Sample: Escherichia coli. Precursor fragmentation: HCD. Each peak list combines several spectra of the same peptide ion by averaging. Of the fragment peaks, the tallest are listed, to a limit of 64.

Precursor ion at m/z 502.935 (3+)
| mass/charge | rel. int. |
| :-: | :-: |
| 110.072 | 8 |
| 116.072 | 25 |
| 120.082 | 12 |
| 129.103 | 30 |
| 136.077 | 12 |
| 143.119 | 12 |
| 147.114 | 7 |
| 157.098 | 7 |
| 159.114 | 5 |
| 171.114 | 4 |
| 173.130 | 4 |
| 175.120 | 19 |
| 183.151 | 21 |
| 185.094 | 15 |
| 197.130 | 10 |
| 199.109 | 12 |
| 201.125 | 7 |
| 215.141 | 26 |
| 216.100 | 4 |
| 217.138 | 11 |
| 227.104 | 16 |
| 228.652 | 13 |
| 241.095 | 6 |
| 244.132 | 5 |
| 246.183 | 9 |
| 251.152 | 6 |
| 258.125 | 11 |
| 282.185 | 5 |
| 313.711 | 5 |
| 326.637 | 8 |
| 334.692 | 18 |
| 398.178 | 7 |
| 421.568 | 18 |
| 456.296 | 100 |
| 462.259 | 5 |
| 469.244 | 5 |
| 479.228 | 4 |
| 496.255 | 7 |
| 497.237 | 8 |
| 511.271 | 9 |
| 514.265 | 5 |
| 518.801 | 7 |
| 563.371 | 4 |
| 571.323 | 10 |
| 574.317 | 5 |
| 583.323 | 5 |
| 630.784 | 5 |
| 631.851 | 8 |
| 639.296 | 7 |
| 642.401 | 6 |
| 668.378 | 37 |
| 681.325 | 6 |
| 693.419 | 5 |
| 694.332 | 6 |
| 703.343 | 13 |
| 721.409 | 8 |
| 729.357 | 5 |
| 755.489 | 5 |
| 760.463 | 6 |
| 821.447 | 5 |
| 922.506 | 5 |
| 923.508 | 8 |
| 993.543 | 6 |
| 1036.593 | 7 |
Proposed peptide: GVGNSVPDIPDPIAR
How sure: fairly confident, 90%
Monoisotopic mass: 1505.7838 Da
Identified fragments:
129.103	a2
157.098	b2
175.120	y1
228.652	y4++
282.185	internal PIA
334.692	y6++
456.296	y4
496.255	b6-H2O
497.237	b6-NH3
514.265	b6
571.323	y5
668.378	y6
993.543	y9